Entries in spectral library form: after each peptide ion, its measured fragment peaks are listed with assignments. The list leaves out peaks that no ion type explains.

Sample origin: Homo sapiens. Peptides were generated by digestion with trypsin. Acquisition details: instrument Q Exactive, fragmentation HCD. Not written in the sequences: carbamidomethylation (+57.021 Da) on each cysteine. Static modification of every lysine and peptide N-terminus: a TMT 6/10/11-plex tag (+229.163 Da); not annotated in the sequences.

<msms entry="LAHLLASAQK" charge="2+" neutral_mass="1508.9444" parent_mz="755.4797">
<peak_list>
  <pt mz="110.071" intensity="12" ion="immonium H"/>
  <pt mz="230.171" intensity="100" ion="whole tag"/>
  <pt mz="251.152" intensity="3" ion="int HL"/>
  <pt mz="315.260" intensity="13" ion="a(1)"/>
  <pt mz="322.189" intensity="3" ion="int AHL"/>
  <pt mz="343.254" intensity="22" ion="b(1)"/>
  <pt mz="376.275" intensity="30" ion="y(1)"/>
  <pt mz="386.298" intensity="18" ion="a(2)"/>
  <pt mz="414.292" intensity="79" ion="b(2)"/>
  <pt mz="480.314" intensity="8" ion="y(7)²⁺"/>
  <pt mz="504.339" intensity="4" ion="y(2)"/>
  <pt mz="523.357" intensity="10" ion="a(3)"/>
  <pt mz="551.350" intensity="34" ion="b(3)"/>
  <pt mz="575.373" intensity="8" ion="y(3)"/>
  <pt mz="662.402" intensity="16" ion="y(4)"/>
  <pt mz="664.435" intensity="18" ion="b(4)"/>
  <pt mz="733.440" intensity="21" ion="y(5)"/>
  <pt mz="777.517" intensity="10" ion="b(5)"/>
  <pt mz="846.521" intensity="22" ion="y(6)"/>
  <pt mz="848.557" intensity="6" ion="b(6)"/>
  <pt mz="959.615" intensity="12" ion="y(7)"/>
  <pt mz="1096.657" intensity="11" ion="y(8)"/>
  <pt mz="1167.705" intensity="9" ion="y(9)"/>
</peak_list>
</msms>
Chance of being right: 0.99

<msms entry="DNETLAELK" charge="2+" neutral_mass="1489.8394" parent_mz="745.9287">
<peak_list>
  <pt mz="102.055" intensity="23" ion="immonium E"/>
  <pt mz="213.087" intensity="9" ion="int ET-H2O"/>
  <pt mz="230.171" intensity="100" ion="whole tag"/>
  <pt mz="231.098" intensity="11" ion="int ET"/>
  <pt mz="345.197" intensity="32" ion="b(1)"/>
  <pt mz="376.276" intensity="96" ion="y(1)"/>
  <pt mz="489.361" intensity="75" ion="y(2)"/>
  <pt mz="560.290" intensity="25" ion="a(3)"/>
  <pt mz="588.283" intensity="36" ion="b(3)"/>
  <pt mz="600.394" intensity="11" ion="y(3)-H2O"/>
  <pt mz="618.405" intensity="22" ion="y(3)"/>
  <pt mz="661.338" intensity="11" ion="a(4)"/>
  <pt mz="671.321" intensity="7" ion="b(4)-H2O"/>
  <pt mz="689.331" intensity="39" ion="b(4)"/>
  <pt mz="689.441" intensity="31" ion="y(4)"/>
  <pt mz="736.921" intensity="10" ion="prec-H2O²⁺"/>
  <pt mz="737.419" intensity="17" ion="prec-NH3²⁺"/>
  <pt mz="774.419" intensity="11" ion="a(5)"/>
  <pt mz="784.402" intensity="7" ion="b(5)-H2O"/>
  <pt mz="802.414" intensity="33" ion="b(5)"/>
  <pt mz="802.529" intensity="11" ion="y(5)"/>
  <pt mz="873.452" intensity="34" ion="b(6)"/>
  <pt mz="903.575" intensity="17" ion="y(6)"/>
  <pt mz="974.505" intensity="10" ion="a(7)"/>
  <pt mz="1002.496" intensity="47" ion="b(7)"/>
  <pt mz="1032.613" intensity="6" ion="y(7)"/>
  <pt mz="1115.581" intensity="17" ion="b(8)"/>
  <pt mz="1146.661" intensity="11" ion="y(8)"/>
</peak_list>
</msms>
Chance of being right: 0.99

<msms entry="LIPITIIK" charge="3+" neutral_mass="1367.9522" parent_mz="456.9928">
<peak_list>
  <pt mz="183.149" intensity="6" ion="int IP-CO"/>
  <pt mz="187.144" intensity="23" ion="int IT-CO"/>
  <pt mz="211.143" intensity="2" ion="int IP"/>
  <pt mz="215.139" intensity="3" ion="int IT"/>
  <pt mz="230.171" intensity="52" ion="whole tag"/>
  <pt mz="315.260" intensity="20" ion="a(1)"/>
  <pt mz="343.255" intensity="78" ion="b(1)"/>
  <pt mz="359.250" intensity="2" ion="y(1)-NH3"/>
  <pt mz="376.276" intensity="100" ion="y(1)"/>
  <pt mz="428.344" intensity="16" ion="a(2)"/>
  <pt mz="489.361" intensity="89" ion="y(2)"/>
  <pt mz="553.389" intensity="8" ion="b(3)"/>
  <pt mz="602.445" intensity="20" ion="y(3)"/>
  <pt mz="638.478" intensity="9" ion="a(4)"/>
  <pt mz="666.475" intensity="22" ion="b(4)"/>
  <pt mz="703.492" intensity="14" ion="y(4)"/>
  <pt mz="749.513" intensity="16" ion="b(5)-H2O"/>
  <pt mz="767.524" intensity="13" ion="b(5)"/>
</peak_list>
</msms>
Chance of being right: 0.99